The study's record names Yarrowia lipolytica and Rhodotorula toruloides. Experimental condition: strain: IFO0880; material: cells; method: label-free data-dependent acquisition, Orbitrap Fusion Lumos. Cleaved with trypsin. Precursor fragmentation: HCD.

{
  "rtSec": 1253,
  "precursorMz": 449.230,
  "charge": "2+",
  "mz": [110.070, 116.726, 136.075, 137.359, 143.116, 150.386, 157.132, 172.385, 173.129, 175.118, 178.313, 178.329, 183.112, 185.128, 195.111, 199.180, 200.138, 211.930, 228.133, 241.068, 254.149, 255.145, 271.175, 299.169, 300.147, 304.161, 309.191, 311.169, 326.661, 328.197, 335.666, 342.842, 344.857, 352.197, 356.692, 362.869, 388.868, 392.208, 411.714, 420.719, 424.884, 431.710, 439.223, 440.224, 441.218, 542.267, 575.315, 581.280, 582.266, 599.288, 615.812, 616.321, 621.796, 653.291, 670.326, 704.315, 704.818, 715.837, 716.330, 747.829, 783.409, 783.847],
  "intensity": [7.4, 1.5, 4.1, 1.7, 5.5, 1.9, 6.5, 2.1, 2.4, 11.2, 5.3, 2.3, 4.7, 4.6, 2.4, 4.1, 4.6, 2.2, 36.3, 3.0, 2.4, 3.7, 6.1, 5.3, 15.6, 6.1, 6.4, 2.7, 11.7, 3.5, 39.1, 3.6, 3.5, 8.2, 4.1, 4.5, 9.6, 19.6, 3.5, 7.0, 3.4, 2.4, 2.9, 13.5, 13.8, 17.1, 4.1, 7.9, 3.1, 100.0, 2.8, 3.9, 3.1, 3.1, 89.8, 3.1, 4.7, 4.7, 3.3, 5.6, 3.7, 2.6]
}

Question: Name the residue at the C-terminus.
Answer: Arginine, R.

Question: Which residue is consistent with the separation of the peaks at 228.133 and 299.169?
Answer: The separation is 71.036, consistent with alanine (A) at residue mass 71.037.

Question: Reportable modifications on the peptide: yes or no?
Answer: No reportable modification.

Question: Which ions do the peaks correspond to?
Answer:
mz,ion
175.12,y1
304.16,y2
441.22,y3
542.27,y4
599.29,y5
300.15,y5^2
670.33,y6
335.67,y6^2
783.41,y7
392.21,y7^2
420.72,y8^2
228.13,b3
299.17,b4
581.28,y5-18
582.27,y5-17
326.66,y6-18^2
411.71,y8-18^2
200.14,a3
271.18,a4
440.22,precursor-18^2
157.13,int. LA-28
185.13,int. LA
110.07,imm(H)

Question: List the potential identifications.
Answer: GGLAGTHER
Chance of being right: 99%

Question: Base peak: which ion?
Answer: m/z 599.288 is due to y5, that is, the last 5 residues (GTHER), charge 1+.

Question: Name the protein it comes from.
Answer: BY PROTMAP: gi|472582342|gb|EMS20034.1| R3H domain containing protein [Rhodosporidium toruloides NP11] gi|647400247|emb|CDR45534.1| RHTO0S11e01728g1_1 [Rhodosporidium toruloides] (FGENESH: predicted gene_3.61, A0A0K3C7Q6, Rhodotorula toruloides), residues 576 to 584 (other genes whose proteins hold it: 1).

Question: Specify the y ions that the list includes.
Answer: y1, y2, y3, y4, y5, y6, y7 and y8.

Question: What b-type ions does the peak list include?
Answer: b3 and b4.